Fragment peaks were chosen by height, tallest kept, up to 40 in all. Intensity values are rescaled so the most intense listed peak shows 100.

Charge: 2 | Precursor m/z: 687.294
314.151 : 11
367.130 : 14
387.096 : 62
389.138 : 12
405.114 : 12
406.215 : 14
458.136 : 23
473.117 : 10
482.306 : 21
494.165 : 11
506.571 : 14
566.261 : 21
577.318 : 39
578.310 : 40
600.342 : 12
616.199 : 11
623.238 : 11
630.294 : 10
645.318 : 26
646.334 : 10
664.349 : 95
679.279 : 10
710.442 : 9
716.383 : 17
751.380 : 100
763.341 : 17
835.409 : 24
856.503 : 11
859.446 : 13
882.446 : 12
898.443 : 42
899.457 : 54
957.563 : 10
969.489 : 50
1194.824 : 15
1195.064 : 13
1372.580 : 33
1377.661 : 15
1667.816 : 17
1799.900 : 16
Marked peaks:
387.096: b3-H2O
405.114: b3
458.136: b4-H2O
577.318: y4
646.334: y5-H2O
664.349: y5
751.380: y6
898.443: y7
969.489: y8
Assignment: EDC(+57.02)AFSSPFWK, probability 0.99
Modified residues: carbamidomethylation on C3
Monoisotopic mass: 1372.5758 Da
Matched intensity: 45%
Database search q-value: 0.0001
Protein: Stonin-1 (STON1, Q9Y6Q2)
Protein positions: 178-188
Measured neutral mass: 1372.573 Da
Residues whose order the peaks leave open: E1-C3, P8-K11

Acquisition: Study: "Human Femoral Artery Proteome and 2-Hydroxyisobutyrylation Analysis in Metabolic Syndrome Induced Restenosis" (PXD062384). The origin of the sample is Homo sapiens. The protease used was trypsin. Measured on timsTOF Pro. Fragment m/z values are singly charged equivalents where a charge could be assigned, and as recorded otherwise.